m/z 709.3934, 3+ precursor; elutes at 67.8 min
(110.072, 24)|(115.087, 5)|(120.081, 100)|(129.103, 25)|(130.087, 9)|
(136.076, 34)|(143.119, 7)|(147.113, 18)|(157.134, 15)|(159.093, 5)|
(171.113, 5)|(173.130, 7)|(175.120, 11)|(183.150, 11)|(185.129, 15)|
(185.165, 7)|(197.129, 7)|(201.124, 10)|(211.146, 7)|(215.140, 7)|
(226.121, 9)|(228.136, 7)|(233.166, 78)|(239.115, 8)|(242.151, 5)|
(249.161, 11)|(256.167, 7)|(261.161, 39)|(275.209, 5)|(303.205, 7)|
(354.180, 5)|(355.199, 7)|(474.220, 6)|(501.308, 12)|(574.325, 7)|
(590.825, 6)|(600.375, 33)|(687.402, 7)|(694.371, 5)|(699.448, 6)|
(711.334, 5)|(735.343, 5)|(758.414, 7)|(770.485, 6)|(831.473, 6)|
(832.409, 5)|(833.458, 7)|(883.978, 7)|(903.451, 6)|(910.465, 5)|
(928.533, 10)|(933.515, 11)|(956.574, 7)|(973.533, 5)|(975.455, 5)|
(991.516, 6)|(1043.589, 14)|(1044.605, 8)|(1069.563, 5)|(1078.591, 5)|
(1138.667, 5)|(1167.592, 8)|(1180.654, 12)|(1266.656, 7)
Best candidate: FIVTSADVLHSWAVPSLGVK (99%)
Modified residues: none
Theoretical neutral mass: 2125.1572 Da
Explained intensity: 61%
Backbone bonds with an ion: 11 of 19
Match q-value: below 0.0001
Neutral mass: 2125.158 Da
Fragment assignments: 110.072 is imm(H); 120.081 is imm(F); 129.103 is y1-18; 130.087 is y1-17; 143.119 is int. AV-28; 147.113 is y1; 159.093 is imm(W); 171.113 is int. AV; 173.130 is int. VT-28; 197.129 is int. VP; 201.124 is int. VT; 233.166 is a2; 261.161 is b2; 303.205 is y3; 355.199 is int. AVPS; 590.825 is y11^2+; 600.375 is y6; 699.448 is y7; 770.485 is y8; 833.458 is y16^2+; 883.978 is y17^2+; 928.533 is b9-18; 933.515 is y18^2+; 956.574 is y9; 1043.589 is y10; 1180.654 is y11

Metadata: enzyme=trypsin. Fragmentation by HCD.